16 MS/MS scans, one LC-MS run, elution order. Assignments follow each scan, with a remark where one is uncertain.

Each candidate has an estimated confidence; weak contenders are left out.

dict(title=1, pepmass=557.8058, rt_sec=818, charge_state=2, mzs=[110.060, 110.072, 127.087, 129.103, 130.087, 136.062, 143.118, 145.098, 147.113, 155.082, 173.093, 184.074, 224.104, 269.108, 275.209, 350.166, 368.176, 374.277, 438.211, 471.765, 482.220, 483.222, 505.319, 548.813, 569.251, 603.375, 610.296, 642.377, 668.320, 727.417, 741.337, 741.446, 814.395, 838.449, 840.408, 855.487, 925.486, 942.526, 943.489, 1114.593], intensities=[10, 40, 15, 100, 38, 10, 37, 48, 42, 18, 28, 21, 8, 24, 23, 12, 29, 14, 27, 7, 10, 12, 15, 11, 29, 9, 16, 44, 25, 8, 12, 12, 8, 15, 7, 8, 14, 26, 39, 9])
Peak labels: 147.113 y1; 275.209 y2; 374.277 y3; 505.319 y4; 642.377 y5; 741.446 y6; 855.487 y7; 942.526 y8; 471.765 y8++; 173.093 b2; 610.296 b6; 741.337 b7; 840.408 b8; 129.103 y1-H2O; 130.087 y1-NH3; 925.486 y8-NH3; 155.082 b2-H2O; 145.098 a2; 269.108 int. HM; 368.176 int. VHM; 438.211 int. SNVH; 482.220 int. NVHM; 110.072 imm. H
Top hit: ATSNVHMVKK (prob. 0.99)
Theoretical neutral mass: 1113.5965 Da; Protein: KN motif and ankyrin repeat domain-containing protein 2 (KANK2, Q63ZY3); Order not fixed by the main ion series: A1-T2

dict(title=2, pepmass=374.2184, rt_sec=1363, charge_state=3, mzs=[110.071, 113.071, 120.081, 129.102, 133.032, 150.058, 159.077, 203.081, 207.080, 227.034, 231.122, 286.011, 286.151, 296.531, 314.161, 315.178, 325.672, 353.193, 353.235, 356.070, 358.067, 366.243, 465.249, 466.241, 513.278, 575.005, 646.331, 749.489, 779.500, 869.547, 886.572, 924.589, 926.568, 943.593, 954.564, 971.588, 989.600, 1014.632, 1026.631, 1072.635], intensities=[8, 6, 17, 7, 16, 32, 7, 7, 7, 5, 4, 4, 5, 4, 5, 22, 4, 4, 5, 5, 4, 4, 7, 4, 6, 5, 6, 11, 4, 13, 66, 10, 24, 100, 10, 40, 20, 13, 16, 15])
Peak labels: 150.058 y1; 207.080 y2; 971.588 b8; 749.489 b6-H2O; 954.564 b8-NH3; 943.593 a8; 120.081 imm. F
Top hit: KRRPKTFGM (prob. 0.90)
Theoretical neutral mass: 1119.6335 Da; Protein: Regulator of G-protein signaling 1 (RGS1, Q08116); Order not fixed by the main ion series: K1-F7

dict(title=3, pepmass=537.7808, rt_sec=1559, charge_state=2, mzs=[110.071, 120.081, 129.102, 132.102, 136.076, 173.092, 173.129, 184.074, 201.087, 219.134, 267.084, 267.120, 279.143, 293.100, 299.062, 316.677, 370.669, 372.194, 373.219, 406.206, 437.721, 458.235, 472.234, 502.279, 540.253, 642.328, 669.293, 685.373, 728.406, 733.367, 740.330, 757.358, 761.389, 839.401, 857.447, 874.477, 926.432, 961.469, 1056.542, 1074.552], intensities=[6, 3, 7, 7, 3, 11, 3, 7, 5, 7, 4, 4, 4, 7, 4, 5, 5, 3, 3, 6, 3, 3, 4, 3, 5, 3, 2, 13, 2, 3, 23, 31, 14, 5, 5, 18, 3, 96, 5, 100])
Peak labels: 132.102 y1; 219.134 y2; 373.219 y6++; 874.477 y7; 201.087 b2; 642.328 b5; 757.358 b6; 472.234 b8++; 728.406 y6-NH3; 857.447 y7-NH3; 740.330 b6-NH3; 370.669 b6-NH3++; 839.401 b7-NH3; 926.432 b8-NH3; 173.092 a2; 1074.552 p; 458.235 int. RDVS
Top hit: AEERRDVSL (prob. 0.99)
Theoretical neutral mass: 1073.5465 Da; Protein: DNA mismatch repair protein Msh6 (MSH6, P52701); Order not fixed by the main ion series: A1-E2

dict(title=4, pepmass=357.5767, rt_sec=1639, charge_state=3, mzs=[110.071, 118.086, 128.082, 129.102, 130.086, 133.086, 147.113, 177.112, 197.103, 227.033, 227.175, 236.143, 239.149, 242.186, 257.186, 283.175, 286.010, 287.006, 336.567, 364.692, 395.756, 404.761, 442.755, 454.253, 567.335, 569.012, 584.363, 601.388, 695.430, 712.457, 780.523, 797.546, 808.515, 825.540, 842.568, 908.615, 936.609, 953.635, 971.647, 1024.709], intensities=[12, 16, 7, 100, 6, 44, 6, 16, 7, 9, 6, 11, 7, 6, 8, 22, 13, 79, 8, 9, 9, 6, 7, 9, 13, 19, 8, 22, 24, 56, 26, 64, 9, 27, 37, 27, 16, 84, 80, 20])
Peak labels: 118.086 y1; 236.143 b4++; 584.363 b5; 712.457 b6; 825.540 b7; 953.635 b8; 197.103 b2-NH3; 454.253 b4-NH3; 567.335 b5-NH3; 695.430 b6-NH3; 808.515 b7-NH3; 404.761 b7-NH3++; 936.609 b8-NH3; 797.546 a7
Top hit: GRTRLKLKV (prob. 0.99)
Theoretical neutral mass: 1069.7084 Da; Protein: RNA polymerase-associated protein LEO1 (LEO1, Q8WVC0); Order not fixed by the main ion series: G1-R4

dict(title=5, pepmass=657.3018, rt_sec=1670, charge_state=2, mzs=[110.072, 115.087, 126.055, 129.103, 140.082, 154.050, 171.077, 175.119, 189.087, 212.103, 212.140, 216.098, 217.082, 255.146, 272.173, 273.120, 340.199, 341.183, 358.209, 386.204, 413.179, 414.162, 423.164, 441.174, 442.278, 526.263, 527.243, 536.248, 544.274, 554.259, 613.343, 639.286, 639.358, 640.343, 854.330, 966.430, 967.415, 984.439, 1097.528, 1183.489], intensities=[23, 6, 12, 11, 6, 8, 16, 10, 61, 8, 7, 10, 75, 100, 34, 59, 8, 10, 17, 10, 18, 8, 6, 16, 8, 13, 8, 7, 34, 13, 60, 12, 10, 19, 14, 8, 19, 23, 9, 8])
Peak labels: 544.274 y5; 984.439 y9; 1097.528 y10; 217.082 b2; 526.263 y5-H2O; 527.243 y5-NH3; 966.430 y9-H2O; 967.415 y9-NH3; 189.087 a2; 413.179 int. PNSN; 441.174 int. SESH; 110.072 imm. H
Top hit: SEISESHPNSNL (prob. 0.90)
Theoretical neutral mass: 1312.5895 Da; Protein: AP-2 complex subunit beta (AP2B1, P63010); Order not fixed by the main ion series: S1-E2, S4-H7, P8-L12

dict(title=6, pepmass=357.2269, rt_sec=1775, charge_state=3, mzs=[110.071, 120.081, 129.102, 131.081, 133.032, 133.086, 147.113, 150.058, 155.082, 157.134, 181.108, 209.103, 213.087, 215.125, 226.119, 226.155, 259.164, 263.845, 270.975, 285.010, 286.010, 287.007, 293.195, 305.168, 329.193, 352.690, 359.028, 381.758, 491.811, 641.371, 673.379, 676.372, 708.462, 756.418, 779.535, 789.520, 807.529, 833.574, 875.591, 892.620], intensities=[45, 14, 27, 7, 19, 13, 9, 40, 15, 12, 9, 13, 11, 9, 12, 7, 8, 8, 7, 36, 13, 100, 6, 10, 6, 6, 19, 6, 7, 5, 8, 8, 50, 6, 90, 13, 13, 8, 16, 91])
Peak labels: 150.058 y1; 708.462 b6; 807.529 b7; 789.520 b7-H2O; 779.535 a7
Top hit: RAVRPKVLM (prob. 0.90)
Theoretical neutral mass: 1068.6590 Da; Protein: Large ribosomal subunit protein eL34 (RPL34, P49207); Order not fixed by the main ion series: R1-K6

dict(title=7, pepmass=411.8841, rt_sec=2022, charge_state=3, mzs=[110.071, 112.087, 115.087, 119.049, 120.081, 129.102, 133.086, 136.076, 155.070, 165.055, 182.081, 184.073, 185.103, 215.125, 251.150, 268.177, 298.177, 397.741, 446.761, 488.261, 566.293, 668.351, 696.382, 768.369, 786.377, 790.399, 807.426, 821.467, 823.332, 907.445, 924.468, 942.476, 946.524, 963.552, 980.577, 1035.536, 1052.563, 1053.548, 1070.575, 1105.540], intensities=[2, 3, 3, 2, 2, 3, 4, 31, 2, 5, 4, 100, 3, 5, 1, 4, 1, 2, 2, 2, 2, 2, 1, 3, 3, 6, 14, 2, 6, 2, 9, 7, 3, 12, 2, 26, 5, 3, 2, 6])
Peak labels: 182.081 y1; 566.293 y4; 786.377 y6; 1105.540 y8; 668.351 b5; 1052.563 b8; 768.369 y6-H2O; 268.177 b2-NH3; 488.261 b4-NH3; 807.426 b6-NH3; 1035.536 b8-NH3; 112.087 imm. R-NH3; 136.076 imm. Y
Top hit: KRYGYRLDY (prob. 0.99)
Theoretical neutral mass: 1232.6302 Da; Protein: Ribosome biogenesis protein NSA2 homolog (NSA2, O95478); Order not fixed by the main ion series: R2-Y3, G4-Y5, R6-D8

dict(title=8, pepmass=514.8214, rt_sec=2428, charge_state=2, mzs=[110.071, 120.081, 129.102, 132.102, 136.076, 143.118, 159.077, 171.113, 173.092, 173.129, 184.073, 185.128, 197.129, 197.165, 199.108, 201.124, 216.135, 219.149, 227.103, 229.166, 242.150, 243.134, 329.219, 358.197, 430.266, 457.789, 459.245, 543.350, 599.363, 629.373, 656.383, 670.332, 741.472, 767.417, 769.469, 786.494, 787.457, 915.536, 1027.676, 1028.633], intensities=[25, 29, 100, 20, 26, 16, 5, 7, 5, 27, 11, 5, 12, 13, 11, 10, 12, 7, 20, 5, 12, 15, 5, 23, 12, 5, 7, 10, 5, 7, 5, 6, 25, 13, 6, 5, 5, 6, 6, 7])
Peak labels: 132.102 y1; 358.197 y3; 459.245 y4; 787.457 y7; 243.134 y2-H2O; 1028.633 p
Top hit: KLLSKTPEL (prob. 0.90)
Theoretical neutral mass: 1027.6277 Da; Protein: Calnexin (CANX, P27824); Order not fixed by the main ion series: K1-L2, L3-K5, P7-E8

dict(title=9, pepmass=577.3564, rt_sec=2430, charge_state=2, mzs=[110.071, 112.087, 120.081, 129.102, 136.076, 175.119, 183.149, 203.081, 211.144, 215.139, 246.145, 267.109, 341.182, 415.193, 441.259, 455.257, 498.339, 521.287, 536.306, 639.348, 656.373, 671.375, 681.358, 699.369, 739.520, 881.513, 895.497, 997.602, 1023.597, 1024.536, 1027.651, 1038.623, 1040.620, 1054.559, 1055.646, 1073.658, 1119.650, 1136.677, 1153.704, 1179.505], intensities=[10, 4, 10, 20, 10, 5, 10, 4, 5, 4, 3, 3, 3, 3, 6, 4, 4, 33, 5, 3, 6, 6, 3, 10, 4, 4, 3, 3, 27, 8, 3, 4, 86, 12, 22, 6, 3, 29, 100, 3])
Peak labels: 498.339 y4; 739.520 y6; 997.602 y8; 415.193 b3; 656.373 b5; 639.348 b5-NH3; 1153.704 p; 112.087 imm. R-NH3
Top hit: REEIKPIRL (prob. 0.90)
Theoretical neutral mass: 1152.6979 Da; Protein: Carnitine O-palmitoyltransferase 1, liver isoform (CPT1A, P50416); Order not fixed by the main ion series: I4-K5, P6-L9

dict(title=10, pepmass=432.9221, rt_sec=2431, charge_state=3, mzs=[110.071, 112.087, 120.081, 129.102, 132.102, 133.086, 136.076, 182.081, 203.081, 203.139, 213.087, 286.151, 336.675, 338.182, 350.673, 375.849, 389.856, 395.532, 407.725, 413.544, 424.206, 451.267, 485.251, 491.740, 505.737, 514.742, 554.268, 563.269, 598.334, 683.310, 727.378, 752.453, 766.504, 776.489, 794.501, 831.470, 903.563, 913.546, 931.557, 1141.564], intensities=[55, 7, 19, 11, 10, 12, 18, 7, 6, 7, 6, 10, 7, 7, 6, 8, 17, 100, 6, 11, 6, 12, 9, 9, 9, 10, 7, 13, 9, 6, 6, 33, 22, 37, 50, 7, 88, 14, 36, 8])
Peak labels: 182.081 y1; 794.501 b7; 931.557 b8; 485.251 y4-H2O; 776.489 b7-H2O; 913.546 b8-H2O; 766.504 a7; 903.563 a8; 338.182 int. SHL; 110.071 imm. H; 112.087 imm. R-NH3; 136.076 imm. Y
Top hit: RRAIIPSHLAY (prob. 0.80)
Another precursor seems to contribute: REREEFYRL, charge 3, m/z 433.23; its peaks: 132.102 y1; 286.151 b2; 451.267 y3; 598.334 y4; 727.378 y5; 1141.564 y8

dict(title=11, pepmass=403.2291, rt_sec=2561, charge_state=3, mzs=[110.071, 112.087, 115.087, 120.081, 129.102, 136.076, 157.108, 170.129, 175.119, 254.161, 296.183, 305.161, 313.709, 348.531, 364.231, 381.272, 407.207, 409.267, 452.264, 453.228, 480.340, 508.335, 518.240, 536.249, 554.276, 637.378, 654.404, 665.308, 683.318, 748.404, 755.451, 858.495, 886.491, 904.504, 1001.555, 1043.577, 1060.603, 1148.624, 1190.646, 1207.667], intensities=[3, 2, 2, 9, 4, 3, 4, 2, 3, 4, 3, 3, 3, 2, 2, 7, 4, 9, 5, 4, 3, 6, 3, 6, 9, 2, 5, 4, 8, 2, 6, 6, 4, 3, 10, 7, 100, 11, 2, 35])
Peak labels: 453.228 y3; 554.276 y4; 683.318 y5; 157.108 b2++; 654.404 b5; 755.451 b6; 886.491 b7; 305.161 y2-NH3; 665.308 y5-H2O; 296.183 b2-NH3; 409.267 b3-NH3; 508.335 b4-NH3; 637.378 b5-NH3; 858.495 a7; 1207.667 p; 518.240 int. ETMR; 112.087 imm. R-NH3; 120.081 imm. F
Top hit: RRLVETMRF (prob. 0.99)
Theoretical neutral mass: 1206.6655 Da; Protein: Protein Daple (CCDC88C, Q9P219); Order not fixed by the main ion series: L3-V4, R8-F9

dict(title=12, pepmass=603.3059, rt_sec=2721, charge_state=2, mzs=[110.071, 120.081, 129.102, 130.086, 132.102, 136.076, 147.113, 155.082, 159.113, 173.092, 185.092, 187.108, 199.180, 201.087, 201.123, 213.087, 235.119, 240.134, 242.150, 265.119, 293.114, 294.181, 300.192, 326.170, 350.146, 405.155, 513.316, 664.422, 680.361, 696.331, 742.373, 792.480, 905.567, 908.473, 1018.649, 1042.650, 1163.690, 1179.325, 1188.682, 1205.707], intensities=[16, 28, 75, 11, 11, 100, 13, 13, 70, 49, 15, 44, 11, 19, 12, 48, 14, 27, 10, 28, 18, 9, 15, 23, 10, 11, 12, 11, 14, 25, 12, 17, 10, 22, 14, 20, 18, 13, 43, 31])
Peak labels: 132.102 y1; 680.361 y5; 908.473 y7; 201.087 b2; 173.092 a2; 326.170 int. PDI; 136.076 imm. Y
Top hit: AEPDIYQEKL (prob. 0.90)
Theoretical neutral mass: 1204.5976 Da; Protein: Ubiquitin carboxyl-terminal hydrolase 54 (USP54, Q70EL1); Order not fixed by the main ion series: A1-E2, D4-I5, Y6-K9

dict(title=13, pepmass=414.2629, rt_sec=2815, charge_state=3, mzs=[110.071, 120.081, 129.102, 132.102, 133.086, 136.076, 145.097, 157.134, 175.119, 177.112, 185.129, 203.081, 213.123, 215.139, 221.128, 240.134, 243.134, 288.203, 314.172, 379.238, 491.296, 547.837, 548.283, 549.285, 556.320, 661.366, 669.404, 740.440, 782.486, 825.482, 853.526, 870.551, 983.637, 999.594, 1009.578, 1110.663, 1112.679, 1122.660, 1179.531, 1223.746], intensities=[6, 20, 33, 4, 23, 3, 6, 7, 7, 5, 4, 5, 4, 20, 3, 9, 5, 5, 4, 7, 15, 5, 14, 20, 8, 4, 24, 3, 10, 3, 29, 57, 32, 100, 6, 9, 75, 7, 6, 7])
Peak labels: 132.102 y1; 288.203 y2; 870.551 y7; 983.637 y8; 1112.679 y9; 556.320 y4-NH3; 669.404 y5-NH3; 782.486 y6-NH3; 853.526 y7-NH3; 547.837 y9-H2O++; 240.134 b2-H2O; 177.112 b3-H2O++; 213.123 b4-NH3++; 157.134 int. IA-CO; 185.129 int. IA; 215.139 int. EI-CO; 243.134 int. EI; 314.172 int. EIA
Top hit: KEIAILRERL (prob. 0.99)
Theoretical neutral mass: 1239.7663 Da; Protein: Cell cycle progression protein 1 (CCPG1, Q9ULG6); Order not fixed by the main ion series: A4-E8

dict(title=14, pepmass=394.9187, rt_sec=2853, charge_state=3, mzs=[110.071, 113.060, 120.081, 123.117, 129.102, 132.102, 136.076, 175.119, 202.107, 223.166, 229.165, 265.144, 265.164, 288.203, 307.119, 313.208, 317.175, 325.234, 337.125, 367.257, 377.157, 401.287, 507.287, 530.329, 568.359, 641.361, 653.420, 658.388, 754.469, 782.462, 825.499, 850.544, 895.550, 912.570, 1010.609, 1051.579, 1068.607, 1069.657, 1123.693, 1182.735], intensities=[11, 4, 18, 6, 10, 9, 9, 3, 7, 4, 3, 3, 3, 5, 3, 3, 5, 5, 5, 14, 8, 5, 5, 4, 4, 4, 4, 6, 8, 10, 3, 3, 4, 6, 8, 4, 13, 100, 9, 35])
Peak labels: 132.102 y1; 288.203 y2; 401.287 y3; 530.329 y4; 658.388 y5; 313.208 b2; 653.420 b5; 782.462 b6; 895.550 b7; 641.361 y5-NH3; 754.469 a6; 1182.735 p
Top hit: RRVLQELRL (prob. 0.90)
Theoretical neutral mass: 1181.7357 Da; Protein: Protein strawberry notch homolog 2 (SBNO2, Q9Y2G9); Order not fixed by the main ion series: V3-L4

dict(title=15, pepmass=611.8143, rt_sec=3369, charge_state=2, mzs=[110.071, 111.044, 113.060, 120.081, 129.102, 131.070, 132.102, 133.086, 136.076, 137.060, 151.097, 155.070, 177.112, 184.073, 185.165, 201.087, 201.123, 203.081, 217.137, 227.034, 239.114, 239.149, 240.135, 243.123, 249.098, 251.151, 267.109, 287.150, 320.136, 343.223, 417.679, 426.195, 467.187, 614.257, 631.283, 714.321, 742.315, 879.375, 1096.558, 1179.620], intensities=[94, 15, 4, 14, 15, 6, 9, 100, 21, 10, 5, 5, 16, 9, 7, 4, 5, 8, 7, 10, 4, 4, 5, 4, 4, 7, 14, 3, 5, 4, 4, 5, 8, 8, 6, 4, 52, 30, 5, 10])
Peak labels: 132.102 y1; 267.109 b2; 467.187 b4; 614.257 b5; 742.315 b6; 879.375 b7; 249.098 b2-H2O; 320.136 b3-H2O; 239.114 a2; 714.321 a6; 201.087 int. EA; 251.151 int. HL; 110.071 imm. H; 120.081 imm. F
Top hit: HEAEFQHLVL (prob. 0.99)
Theoretical neutral mass: 1221.6142 Da; Protein: NBAS subunit of NRZ tethering complex (NBAS, A2RRP1); Order not fixed by the main ion series: H1-E2, A3-E4, L8-V9

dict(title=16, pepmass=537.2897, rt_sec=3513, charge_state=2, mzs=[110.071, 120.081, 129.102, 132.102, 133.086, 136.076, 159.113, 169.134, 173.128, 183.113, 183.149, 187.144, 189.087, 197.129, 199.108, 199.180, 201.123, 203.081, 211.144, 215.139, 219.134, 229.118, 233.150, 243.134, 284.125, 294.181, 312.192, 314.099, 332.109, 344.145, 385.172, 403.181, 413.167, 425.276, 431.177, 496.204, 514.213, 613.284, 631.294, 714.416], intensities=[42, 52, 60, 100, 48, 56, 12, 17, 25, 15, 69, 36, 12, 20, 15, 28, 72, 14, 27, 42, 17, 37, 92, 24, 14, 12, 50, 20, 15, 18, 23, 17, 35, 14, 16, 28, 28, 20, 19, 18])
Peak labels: 132.102 y1; 233.150 y2; 229.118 b2; 344.145 b3; 431.177 b4; 631.294 b6; 215.139 y2-H2O; 425.276 y4-H2O; 413.167 b4-H2O; 613.284 b6-H2O; 201.123 a2; 403.181 a4; 294.181 int. TPI-H2O; 312.192 int. TPI; 314.099 int. EDS-H2O; 332.109 int. EDS
Top hit: VEDSVTPITL (prob. 0.99)
Theoretical neutral mass: 1072.5652 Da; Protein: Integrin alpha-X (ITGAX, P20702); Order not fixed by the main ion series: V1-E2, V5-T6, P7-I8

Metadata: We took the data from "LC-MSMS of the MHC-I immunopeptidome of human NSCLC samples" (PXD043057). Sample species: Homo sapiens. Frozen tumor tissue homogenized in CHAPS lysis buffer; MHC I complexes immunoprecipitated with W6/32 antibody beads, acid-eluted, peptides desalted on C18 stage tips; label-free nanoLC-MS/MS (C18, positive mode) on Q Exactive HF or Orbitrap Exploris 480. Conditions of this sample: material: lung tumor tissue; clinical group: non-small cell lung carcinoma; extract: MHC class I immunoprecipitation (W6/32), eluted peptides. Keep in mind that nobody digested this sample with a protease before measuring it.